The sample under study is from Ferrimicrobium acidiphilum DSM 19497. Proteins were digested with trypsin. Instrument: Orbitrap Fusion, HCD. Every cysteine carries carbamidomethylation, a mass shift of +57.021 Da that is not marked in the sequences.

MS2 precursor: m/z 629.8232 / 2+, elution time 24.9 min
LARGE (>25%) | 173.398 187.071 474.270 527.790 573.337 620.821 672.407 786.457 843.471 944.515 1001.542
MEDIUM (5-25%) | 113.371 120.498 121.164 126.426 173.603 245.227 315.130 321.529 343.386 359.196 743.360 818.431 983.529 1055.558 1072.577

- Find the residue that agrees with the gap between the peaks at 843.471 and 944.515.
  The spacing of 101.044 matches threonine (T), whose residue mass is 101.048.

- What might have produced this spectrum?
  #1 GEAGTGNVVEAVR, probability 99%

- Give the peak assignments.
  187.07	b2
315.13	b4
474.27	y4
527.79	y11-H2O 2+
573.34	y5
620.82	prec-H2O 2+
672.41	y6
786.46	y7
843.47	y8
944.52	y9
983.53	y10-H2O
1001.54	y10
1055.56	y11-NH3
1072.58	y11